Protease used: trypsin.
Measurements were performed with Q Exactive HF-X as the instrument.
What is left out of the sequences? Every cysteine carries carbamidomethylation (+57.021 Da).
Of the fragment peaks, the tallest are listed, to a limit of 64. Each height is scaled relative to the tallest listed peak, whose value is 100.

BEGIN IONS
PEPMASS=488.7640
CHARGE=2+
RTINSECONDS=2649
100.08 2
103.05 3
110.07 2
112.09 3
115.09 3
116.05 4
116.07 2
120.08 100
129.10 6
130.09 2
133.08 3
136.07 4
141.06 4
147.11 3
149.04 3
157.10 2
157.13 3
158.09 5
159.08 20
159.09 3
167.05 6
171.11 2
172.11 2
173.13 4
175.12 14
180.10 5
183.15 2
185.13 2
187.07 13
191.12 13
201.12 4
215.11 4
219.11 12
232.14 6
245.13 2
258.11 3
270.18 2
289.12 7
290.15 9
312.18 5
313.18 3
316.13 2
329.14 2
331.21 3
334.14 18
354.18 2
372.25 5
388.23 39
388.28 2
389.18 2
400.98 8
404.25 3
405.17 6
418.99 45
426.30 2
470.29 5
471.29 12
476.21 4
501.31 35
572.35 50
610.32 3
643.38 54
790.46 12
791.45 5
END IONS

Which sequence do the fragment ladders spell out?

With m/z 488.7640 and charge 2+, the precursor has a neutral mass of 975.513 Da.

y ladder as read from the C-terminus, with water plus a proton (19.018) as the base:
y1 175.12: +156.10 = R
y2 232.14: +57.02 = G
y3 331.21: +99.07 = V
y4 388.23: +57.02 = G
y5 501.31: +113.08 = L/I
y6 572.35: +71.04 = A
y7 643.38: +71.03 = A
y8 790.46: +147.08 = F
Subtract the last y ion from the whole peptide (MH+): 186.06 = maybe W, or A + D, or E + G; order not shown

b ladder, starting at 1.007 for a proton, read from the N-terminus:
b? 187.07: +186.06 = maybe W, or A + D, or E + G; order not shown
b? 334.14: +147.07 = F
b? 405.17: +71.03 = A
b? 476.21: +71.04 = A

From these steps alone: (186.06 Da)FAALGVGR. Read L as L or I.

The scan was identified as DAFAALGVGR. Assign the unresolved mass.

186.06 = DA (calculated 186.064)
The peptide's calculated mass is 975.514 Da.

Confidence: 0.99
Fragment matches: {"y1": 175.12, "y2": 232.14, "y3": 331.21, "y4": 388.23, "y5": 501.31, "y6": 572.35, "y7": 643.38, "y8": 790.46, "b2": 187.07, "b3": 334.14, "b4": 405.17, "b5": 476.21, "y1-17": 158.09, "y2-17": 215.11, "b3-18": 316.13, "a2": 159.08, "int. GV-28": 129.10, "int. GV": 157.10, "int. AL-28": 157.13, "int. LG": 171.11, "int. AL": 185.13, "int. AF-28": 191.12, "int. AF": 219.11, "int. LGV": 270.18, "int. AFA": 290.15, "int. AALG": 313.18, "imm(R-17)": 112.09, "imm(F)": 120.08}